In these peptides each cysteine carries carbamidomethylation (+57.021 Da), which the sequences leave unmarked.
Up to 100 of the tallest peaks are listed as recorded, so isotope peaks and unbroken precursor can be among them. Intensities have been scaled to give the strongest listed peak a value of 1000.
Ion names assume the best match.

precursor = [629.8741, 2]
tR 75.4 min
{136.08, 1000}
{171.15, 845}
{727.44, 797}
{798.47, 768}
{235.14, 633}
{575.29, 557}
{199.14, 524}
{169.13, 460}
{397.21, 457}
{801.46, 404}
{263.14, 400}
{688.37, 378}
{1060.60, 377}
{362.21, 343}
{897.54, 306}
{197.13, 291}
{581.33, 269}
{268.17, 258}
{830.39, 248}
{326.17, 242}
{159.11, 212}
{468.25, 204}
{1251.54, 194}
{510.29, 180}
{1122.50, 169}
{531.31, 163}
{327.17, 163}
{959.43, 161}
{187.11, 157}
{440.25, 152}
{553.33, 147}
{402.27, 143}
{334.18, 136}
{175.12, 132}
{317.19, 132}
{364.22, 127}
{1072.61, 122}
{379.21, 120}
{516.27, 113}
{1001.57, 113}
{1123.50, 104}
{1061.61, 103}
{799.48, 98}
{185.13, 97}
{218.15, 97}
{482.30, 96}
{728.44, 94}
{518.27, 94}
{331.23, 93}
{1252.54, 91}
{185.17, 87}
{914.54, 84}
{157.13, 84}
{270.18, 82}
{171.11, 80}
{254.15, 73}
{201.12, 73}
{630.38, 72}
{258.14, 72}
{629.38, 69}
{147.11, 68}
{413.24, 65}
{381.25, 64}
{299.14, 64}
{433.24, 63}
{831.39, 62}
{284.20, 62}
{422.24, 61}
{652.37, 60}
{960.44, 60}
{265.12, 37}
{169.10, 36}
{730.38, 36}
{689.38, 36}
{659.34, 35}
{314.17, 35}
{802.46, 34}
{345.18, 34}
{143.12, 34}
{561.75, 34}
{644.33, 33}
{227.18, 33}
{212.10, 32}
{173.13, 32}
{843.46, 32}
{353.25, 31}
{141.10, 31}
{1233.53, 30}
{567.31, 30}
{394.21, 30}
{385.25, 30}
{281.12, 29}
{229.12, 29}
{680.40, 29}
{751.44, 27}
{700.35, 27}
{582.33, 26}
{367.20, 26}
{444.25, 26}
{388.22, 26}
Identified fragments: 136.08 (immonium Y) | 147.11 (y1) | 171.15 (a2) | 199.14 (b2) | 201.12 (y2-NH3) | 218.15 (y2) | 268.17 (internal VAP) | 314.17 (internal EAL) | 326.17 (internal PVE) | 331.23 (y3) | 334.18 (internal YVA) | 362.21 (b3) | 364.22 (y7++) | 385.25 (y4-NH3) | 397.21 (internal APVE) | 402.27 (y4) | 413.24 (internal VEAL) | 433.24 (internal VYVA) | 510.29 (internal PVEAL) | 531.31 (y5) | 581.33 (internal PVEALA) | 582.33 (internal PVEALA 13C) | 727.44 (y7) | 728.44 (y7 13C) | 798.47 (y8) | 799.48 (y8 13C) | 897.54 (y9) | 1060.60 (y10) | 1061.61 (y10 13C)
Assignment: VVYVAPVEALAK - 0.99
Mods: none
Chemical formula: C60H99N13O16
Explained intensity: 49%
Bonds covered: 9 of 11
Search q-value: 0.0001
Organism: Cajanus cajan
Probable co-eluting peptide: GVPVALVEYEGEQHGFR [z=3] - 175.12 (y1) | 254.15 (b3) | 379.21 (y3) | 516.27 (y4) | 644.33 (y5) | 830.39 (y7) | 959.43 (y8) | 1122.50 (y9) | 1251.54 (y10)

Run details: The sample originates from Cajanus cajan. Experimental condition: material: leaf. Cleavage enzyme: trypsin. The measurements were made on Q Exactive HF.